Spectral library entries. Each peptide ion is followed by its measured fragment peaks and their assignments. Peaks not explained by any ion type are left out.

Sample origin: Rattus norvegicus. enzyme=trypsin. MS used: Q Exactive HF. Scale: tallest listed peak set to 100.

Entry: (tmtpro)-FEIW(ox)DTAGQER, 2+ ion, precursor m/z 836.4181
[120.081]=3 Imm-F
[158.092]=2 y(1)-NH3
[175.119]=15 y(1)
[287.135]=3 y(2)-NH3
[305.214]=7 tag ion
[424.288]=4 a(1)
[452.283]=8 b(1)
[472.215]=2 y(4)-NH3
[489.241]=3 y(4)
[553.331]=3 a(2)
[560.278]=5 y(5)
[581.325]=26 b(2)
[644.299]=2 y(6)-NH3
[661.326]=57 y(6)
[666.414]=5 a(3)
[694.409]=19 b(3)
[759.326]=2 y(7)-NH3
[776.353]=4 y(7)
[896.482]=4 b(4)
[960.416]=29 y(8)-H2O
[978.427]=12 y(8)
[1011.511]=12 b(5)
[1091.511]=11 y(9)
[1112.559]=3 b(6)
[1220.554]=8 y(10)
[1240.617]=2 b(8)
[1671.827]=100 precursor
ID confidence: 0.90

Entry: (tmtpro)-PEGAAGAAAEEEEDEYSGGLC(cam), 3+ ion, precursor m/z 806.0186
[115.086]=4 internal AA-CO
[136.076]=15 Imm-Y
[143.081]=4 internal AA
[179.048]=64 y(1)
[201.087]=7 internal AE
[202.082]=4 internal SGG
[241.082]=9 internal EE-H2O
[245.077]=7 internal ED
[259.092]=13 internal EE
[292.132]=13 y(2)
[305.214]=7 tag ion
[315.166]=5 internal SGGL
[330.130]=11 internal AEE
[356.109]=7 internal EED-H2O
[370.124]=5 internal EEE-H2O
[374.119]=6 internal EED
[388.133]=4 internal EEE
[401.166]=10 internal AAEE
[493.207]=5 y(5)
[503.162]=4 internal EEED
[531.312]=10 b(2)
[588.331]=20 b(3)
[631.374]=5 a(4)
[641.357]=8 b(4)-H2O
[659.369]=57 b(4)
[712.395]=6 b(5)-H2O
[730.405]=52 b(5)
[787.427]=100 b(6)
[830.469]=6 a(7)
[858.464]=83 b(7)
[929.501]=60 b(8)
[1000.538]=30 b(9)
[1129.580]=22 b(10)
[1258.622]=10 b(11)
[1387.663]=5 b(12)
ID confidence: 0.99

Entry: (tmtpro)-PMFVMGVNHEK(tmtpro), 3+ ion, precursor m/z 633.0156
[110.071]=45 Imm-H
[120.081]=13 Imm-F
[305.214]=16 tag ion
[451.320]=31 y(1)
[533.306]=10 b(2)
[562.352]=3 y(2)-H2O
[580.362]=21 y(2)
[652.382]=4 a(3)
[680.376]=28 b(3)
[717.422]=17 y(3)
[751.449]=3 a(4)
[779.445]=29 b(4)
[814.438]=5 y(4)-NH3
[831.464]=12 y(4)
[910.485]=9 b(5)
[967.507]=19 b(6)
[987.555]=6 y(6)
[1066.576]=6 b(7)
[1118.595]=8 y(7)
[1217.666]=3 y(8)
[1446.718]=3 b(10)
[1897.040]=100 precursor
ID confidence: 0.99